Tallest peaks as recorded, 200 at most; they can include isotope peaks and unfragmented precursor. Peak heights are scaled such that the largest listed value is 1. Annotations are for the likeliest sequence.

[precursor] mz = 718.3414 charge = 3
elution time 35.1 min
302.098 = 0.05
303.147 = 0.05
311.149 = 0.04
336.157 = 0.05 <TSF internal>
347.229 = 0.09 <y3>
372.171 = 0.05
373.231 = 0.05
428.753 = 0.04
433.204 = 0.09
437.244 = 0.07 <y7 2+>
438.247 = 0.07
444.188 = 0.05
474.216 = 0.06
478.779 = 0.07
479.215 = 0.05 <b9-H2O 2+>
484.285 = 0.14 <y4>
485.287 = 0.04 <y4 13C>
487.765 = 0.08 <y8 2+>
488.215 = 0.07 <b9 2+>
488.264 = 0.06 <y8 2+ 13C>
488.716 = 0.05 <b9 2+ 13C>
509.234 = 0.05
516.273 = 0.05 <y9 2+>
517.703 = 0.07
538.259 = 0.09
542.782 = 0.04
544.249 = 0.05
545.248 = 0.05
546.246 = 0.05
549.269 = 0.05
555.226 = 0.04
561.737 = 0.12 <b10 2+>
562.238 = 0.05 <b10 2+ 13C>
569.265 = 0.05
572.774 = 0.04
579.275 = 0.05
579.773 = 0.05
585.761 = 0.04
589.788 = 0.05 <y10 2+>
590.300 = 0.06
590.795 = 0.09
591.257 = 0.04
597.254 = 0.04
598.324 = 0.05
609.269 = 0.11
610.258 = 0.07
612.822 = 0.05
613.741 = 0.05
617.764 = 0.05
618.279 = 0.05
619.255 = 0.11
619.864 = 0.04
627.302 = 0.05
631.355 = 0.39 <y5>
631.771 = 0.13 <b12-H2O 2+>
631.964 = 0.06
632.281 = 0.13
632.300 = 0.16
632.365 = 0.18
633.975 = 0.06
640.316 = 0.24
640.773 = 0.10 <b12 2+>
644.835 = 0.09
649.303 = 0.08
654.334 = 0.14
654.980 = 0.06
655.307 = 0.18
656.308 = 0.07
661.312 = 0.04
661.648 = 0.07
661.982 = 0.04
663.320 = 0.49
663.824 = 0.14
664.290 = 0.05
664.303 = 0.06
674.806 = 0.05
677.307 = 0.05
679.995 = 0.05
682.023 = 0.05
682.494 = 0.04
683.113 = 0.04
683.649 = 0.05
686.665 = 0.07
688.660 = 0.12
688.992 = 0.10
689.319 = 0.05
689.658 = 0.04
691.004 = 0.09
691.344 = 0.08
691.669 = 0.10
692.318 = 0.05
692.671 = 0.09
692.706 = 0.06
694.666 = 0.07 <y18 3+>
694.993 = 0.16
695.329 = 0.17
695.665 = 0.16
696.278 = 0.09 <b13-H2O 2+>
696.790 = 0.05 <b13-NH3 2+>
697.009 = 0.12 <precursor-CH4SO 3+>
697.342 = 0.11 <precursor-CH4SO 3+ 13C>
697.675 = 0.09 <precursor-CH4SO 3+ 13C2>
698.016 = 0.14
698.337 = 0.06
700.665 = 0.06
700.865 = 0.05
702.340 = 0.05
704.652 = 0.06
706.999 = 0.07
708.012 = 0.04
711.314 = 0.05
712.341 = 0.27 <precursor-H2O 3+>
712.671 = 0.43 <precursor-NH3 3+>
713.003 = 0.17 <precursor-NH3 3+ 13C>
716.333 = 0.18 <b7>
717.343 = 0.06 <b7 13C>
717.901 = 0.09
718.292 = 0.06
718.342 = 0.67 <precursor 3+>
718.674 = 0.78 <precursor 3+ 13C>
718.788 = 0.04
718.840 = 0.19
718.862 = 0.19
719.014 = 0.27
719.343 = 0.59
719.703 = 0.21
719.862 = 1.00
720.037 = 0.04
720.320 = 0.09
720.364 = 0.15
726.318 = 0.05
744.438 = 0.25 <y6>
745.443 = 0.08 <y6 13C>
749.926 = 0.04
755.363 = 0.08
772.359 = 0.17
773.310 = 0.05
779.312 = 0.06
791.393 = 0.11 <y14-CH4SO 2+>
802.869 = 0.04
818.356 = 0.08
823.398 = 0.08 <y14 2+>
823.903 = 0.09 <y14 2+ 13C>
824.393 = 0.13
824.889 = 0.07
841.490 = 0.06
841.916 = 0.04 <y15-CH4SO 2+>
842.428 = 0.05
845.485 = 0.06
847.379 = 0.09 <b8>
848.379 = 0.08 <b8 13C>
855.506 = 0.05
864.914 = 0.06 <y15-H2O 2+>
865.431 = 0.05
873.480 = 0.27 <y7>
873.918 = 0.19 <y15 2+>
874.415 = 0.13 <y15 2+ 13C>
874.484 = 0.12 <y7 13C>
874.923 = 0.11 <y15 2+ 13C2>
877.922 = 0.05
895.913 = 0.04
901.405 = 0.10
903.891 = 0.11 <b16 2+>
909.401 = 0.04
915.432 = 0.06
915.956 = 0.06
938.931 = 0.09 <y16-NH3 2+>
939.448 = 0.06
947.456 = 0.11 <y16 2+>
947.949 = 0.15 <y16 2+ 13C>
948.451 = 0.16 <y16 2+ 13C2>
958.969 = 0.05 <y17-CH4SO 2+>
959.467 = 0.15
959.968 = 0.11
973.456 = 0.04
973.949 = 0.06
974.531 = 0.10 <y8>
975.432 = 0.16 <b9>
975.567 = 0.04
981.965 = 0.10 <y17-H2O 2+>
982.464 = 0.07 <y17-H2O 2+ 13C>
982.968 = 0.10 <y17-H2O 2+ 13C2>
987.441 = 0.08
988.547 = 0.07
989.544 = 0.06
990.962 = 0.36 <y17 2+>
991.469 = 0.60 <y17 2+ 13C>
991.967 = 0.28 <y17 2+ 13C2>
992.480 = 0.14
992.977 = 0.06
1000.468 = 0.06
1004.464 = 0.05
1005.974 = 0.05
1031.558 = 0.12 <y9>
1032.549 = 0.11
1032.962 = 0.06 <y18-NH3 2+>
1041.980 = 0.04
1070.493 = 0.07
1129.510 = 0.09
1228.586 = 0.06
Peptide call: ATSFTHAMQM[Oxidation]GTEIFHSLK (very high, 99%)
PTMs: oxidation on M10 | Molecular formula: C94H145N25O29S2 | Theoretical neutral mass: 2152.0081 Da | Share of listed intensity explained: 42% | Bonds covered: 15 of 18

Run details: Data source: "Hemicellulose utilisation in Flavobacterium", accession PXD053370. The sample was taken from Flavobacterium sp. F52. The sample: strain: DSM2064 (UW101); material: whole cells; medium: minimal A medium with xyloglucan. For digestion, trypsin was used. Run on Orbitrap Fusion.